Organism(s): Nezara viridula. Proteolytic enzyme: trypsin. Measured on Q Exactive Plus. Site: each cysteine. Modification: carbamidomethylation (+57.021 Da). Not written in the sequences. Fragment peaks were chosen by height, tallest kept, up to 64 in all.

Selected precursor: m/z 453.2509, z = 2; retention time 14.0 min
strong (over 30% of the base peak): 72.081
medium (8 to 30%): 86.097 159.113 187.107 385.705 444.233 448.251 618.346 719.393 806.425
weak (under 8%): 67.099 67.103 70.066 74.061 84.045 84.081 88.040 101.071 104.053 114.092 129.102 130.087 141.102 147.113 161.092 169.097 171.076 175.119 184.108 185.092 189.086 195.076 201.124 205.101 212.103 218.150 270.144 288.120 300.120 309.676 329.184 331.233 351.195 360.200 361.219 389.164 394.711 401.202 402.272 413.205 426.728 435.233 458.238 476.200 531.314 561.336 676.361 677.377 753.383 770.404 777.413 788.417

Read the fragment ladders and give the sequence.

A neutral mass of 904.487 Da follows from the precursor at m/z 453.2509 with charge 2+.

In the y series, reading runs from the C-terminus and begins at water plus a proton (19.018):
y1 147.113: +128.095 = K
y2 218.150: +71.037 = A
y3 331.233: +113.083 = L/I
y4 402.272: +71.039 = A
y5 531.314: +129.042 = E
y6 618.346: +87.032 = S
y7 719.393: +101.047 = T
y8 806.425: +87.032 = S
Whole peptide (MH+) minus the last y ion: 99.07 = V

Spectrum assigned to VSTSEALAK (calc. 904.487 Da). Caveat: nothing in these steps tells L from I.

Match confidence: 99%
Peaks accounted for:
imm(V)	72.08
a2	159.11
y7	719.39
y8	806.43
b2	187.11
y6	618.35
imm(L/I)	86.10
imm(E-H2O)	84.05
imm(T)	74.06
y7-H2O^2+	351.20
y2	218.15
y4	402.27
y3	331.23
y5	531.31
y1	147.11
y1-H2O	129.10
int(TSEA)	389.16
b3-H2O	270.14
int(ST)	189.09
y2-NH3	201.12
int(ST-CO)	161.09
b2-H2O	169.10
int(SEA)	288.12
int(ST-H2O)	171.08
y1-NH3	130.09
y8-H2O	788.42
imm(K-NH3)	84.08
y8-H2O^2+	394.71
y7^2+	360.20
y6^2+	309.68
int(SEAL)	401.20